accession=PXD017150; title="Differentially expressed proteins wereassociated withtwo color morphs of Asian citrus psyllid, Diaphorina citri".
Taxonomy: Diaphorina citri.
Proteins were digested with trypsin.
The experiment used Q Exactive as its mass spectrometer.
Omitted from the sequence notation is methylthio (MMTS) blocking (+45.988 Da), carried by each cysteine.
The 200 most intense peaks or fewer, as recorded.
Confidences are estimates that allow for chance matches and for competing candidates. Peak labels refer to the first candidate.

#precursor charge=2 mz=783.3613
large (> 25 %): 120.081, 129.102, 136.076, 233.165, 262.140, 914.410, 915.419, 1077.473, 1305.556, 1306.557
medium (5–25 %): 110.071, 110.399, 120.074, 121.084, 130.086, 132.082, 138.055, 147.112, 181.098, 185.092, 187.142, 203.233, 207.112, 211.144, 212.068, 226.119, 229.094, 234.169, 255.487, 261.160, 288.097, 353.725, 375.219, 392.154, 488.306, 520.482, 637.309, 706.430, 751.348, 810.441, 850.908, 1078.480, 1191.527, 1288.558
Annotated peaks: 120.08 is imm F | 121.08 is imm F M+1 | 129.10 is y1-H2O | 130.09 is y1-NH3 | 136.08 is imm Y | 147.11 is y1 | 229.09 is NN internal | 233.17 is a2 | 234.17 is a2 M+1 | 261.16 is b2 | 262.14 is y2 | 375.22 is y3 | 392.15 is NNY internal | 488.31 is y4 | 637.31 is y5 | 751.35 is y6 | 914.41 is y7 | 915.42 is y7 M+1 | 1077.47 is y8 | 1078.48 is y8 M+1 | 1191.53 is y9 | 1305.56 is y10 | 1306.56 is y10 M+1
Leading candidate: LFNNYYNCLLDK (confidence 0.99)
Mods: only the fixed ones; Formula: C71H104N16O20S2; Monoisotopic mass: 1564.7054 Da; Bonds covered: 10 of 11; Measured neutral mass: 1564.708 Da; Order not fixed by the main ion series: L1-F2